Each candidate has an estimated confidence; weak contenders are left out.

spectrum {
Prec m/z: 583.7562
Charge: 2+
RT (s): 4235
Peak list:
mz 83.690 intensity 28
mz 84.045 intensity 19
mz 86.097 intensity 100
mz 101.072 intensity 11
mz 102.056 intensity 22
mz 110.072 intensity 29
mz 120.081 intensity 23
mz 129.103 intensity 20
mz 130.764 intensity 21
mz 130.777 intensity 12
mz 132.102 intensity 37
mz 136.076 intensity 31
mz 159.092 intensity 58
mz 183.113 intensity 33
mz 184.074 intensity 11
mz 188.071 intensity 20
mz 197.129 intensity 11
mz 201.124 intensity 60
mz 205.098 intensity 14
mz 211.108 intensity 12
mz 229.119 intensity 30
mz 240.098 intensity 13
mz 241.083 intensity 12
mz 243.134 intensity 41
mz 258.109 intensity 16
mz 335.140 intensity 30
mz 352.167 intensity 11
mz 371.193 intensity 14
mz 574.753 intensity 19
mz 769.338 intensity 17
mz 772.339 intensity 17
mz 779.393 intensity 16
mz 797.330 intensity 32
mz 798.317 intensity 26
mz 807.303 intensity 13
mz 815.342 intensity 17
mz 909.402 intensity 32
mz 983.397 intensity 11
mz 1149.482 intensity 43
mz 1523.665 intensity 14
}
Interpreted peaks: 159.09 [Imm-W]; 909.40 [y(7)]; 797.33 [b(7)-H2O]; 110.07 [Imm-H]; 798.32 [b(7)-NH3]; 120.08 [Imm-F]; 102.06 [Imm-E]; 84.05 [Imm-E-H2O]; 574.75 [precursor-H2O²⁺]; 772.34 [y(6)]; 815.34 [b(7)]; 258.11 [b(2)]; 240.10 [b(2)-H2O]; 241.08 [b(2)-NH3]; 101.07 [a(1)]; 352.17 [y(2)]
Candidate: QEHGPEHWF
How sure: 90%
Modified residues: none; Calculated mass: 1165.4941 Da; Error: +3.2 ppm; Intensity explained: 36%; Cleavages seen: 3 of 8; Source protein: HUWE1-associated protein modifying stress responses 1 (HAPSTR1, Q14CZ0); Measured neutral mass: 1165.498 Da; Order not shown by the fragments: Q1-E2, G4-H7, W8-F9

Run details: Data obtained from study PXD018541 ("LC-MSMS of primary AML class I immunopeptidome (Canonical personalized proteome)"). The sample analysed here came from Homo sapiens. Recorded for this sample: material: xenograft tumor from NSG mouse; clinical group: acute myeloid leukemia; extract: MHC class I peptides. There was no protease digestion in this experiment. Acquisition was done on Q Exactive HF.